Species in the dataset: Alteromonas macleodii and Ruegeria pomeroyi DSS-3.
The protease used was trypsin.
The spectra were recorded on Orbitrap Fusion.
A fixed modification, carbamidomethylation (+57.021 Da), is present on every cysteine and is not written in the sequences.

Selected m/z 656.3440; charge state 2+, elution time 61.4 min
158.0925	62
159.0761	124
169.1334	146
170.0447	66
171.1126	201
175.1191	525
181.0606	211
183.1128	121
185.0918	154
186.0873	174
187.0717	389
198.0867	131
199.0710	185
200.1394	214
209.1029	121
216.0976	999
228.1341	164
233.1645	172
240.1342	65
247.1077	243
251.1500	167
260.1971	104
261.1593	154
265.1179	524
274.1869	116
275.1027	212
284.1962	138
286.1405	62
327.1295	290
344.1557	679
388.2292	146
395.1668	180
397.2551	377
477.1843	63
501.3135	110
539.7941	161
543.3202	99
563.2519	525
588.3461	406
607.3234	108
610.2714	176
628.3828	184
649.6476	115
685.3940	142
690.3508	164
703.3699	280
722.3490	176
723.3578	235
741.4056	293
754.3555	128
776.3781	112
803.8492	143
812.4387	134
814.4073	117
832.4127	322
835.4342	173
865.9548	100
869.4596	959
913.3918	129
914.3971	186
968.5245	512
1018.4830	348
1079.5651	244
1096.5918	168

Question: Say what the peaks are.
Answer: 260.1971: y2; 397.2551: y3; 741.4056: y6; 812.4387: y7; 869.4596: y8; 968.5245: y9; 1096.5918: y10; 216.0976: b2; 344.1557: b3; 1079.5651: y10-NH3; 539.7941: y10-H2O^2; 198.0867: b2-H2O; 199.0710: b2-NH3; 327.1295: b3-NH3; 186.0873: int GAG; 228.1341: int VGA

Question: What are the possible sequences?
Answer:
1. SQQVGAGTWHLK [confident, 99%]
Further peaks fit a co-eluting peptide: EYGEEDSLNVR (2+), giving 175.1191: y1; 274.1869: y2; 388.2292: y3; 501.3135: y4; 588.3461: y5; 703.3699: y6; 832.4127: y7; 1018.4830: y9